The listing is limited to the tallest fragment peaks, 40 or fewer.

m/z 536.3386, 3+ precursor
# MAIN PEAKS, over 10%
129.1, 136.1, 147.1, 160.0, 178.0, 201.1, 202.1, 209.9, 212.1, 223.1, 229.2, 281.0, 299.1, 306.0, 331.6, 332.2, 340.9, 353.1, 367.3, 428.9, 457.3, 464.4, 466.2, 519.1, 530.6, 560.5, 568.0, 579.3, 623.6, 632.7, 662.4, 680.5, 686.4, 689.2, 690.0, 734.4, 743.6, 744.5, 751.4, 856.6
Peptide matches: {"HGATVLTALGGILKKK": "99%"}
Modified residues: none
Formula: C73H131N21O19
Share of listed intensity explained: 32%
Taxon: Homo sapiens
Measured neutral mass: 1605.994 Da
Stretches of unproven order: H1-V5, G11-K15
Peaks accounted for: 129.1 = y1-H2O; 147.1 = y1; 340.9 = b7^2; 367.3 = b4 or b8-H2O^2; 428.9 = y8^2; 464.4 = y9^2; 466.2 = b5; 530.6 = precursor-H2O^3; 579.3 = b6; 662.4 = b7-H2O or y13-H2O^2; 680.5 = b7; 686.4 = y6; 743.6 = y7; 744.5 = y7 iso1; 751.4 = b8; 856.6 = y8

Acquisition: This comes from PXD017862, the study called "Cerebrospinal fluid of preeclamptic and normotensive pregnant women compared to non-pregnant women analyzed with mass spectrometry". Sample origin: Homo sapiens. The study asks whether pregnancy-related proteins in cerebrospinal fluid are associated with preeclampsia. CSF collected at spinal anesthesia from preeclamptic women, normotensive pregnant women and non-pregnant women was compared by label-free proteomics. Sample details: material: cerebrospinal fluid; clinical group: preeclampsia. Proteolysis was carried out with trypsin. What were the spectra measured on? Orbitrap Fusion Lumos. Fragment tolerance: 0.5 m/z.